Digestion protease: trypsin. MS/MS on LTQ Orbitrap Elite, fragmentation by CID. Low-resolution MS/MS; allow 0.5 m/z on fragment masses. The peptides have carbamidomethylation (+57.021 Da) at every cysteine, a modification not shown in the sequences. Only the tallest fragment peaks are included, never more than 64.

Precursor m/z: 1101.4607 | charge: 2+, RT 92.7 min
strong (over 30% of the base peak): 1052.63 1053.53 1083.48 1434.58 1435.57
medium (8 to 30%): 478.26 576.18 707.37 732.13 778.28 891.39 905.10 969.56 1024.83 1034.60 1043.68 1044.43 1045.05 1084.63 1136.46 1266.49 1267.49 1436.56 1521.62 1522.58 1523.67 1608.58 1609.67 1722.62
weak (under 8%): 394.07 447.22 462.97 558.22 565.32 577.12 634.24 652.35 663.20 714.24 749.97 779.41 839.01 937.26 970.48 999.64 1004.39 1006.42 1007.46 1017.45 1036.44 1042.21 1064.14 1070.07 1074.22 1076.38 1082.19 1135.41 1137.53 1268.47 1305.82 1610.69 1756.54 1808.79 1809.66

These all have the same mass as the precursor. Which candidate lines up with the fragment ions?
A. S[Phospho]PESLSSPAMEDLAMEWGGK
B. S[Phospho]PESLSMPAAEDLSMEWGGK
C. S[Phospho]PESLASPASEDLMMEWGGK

Which one? A, S[Phospho]PESLSSPAMEDLAMEWGGK. Per candidate, the matched b and y ions number 16 for A, 9 for B and 10 for C.

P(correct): 98%
Peak labels: precursor-H3PO4^2+ 1052.63 | y13 1434.58 | y13 isotope 1435.57 | y15 or b15-H2O 1608.58 | y14 1521.62 | y14 isotope 1522.58 | y6 707.37 | y5 or b5-H2O 576.18 | y7 778.28 | y18^2+ 969.56 | y8 891.39 | y11 1266.49 | y17^2+ 905.10 | y9 1006.42 | b3 394.07 | y4 447.22 | y7 isotope 779.41 | y9 isotope 1007.46 | y10 1135.41 | y5-H2O 558.22 | y17 1808.79 | y17 isotope 1809.66 | b4-H2O 462.97 | b6-H2O 663.20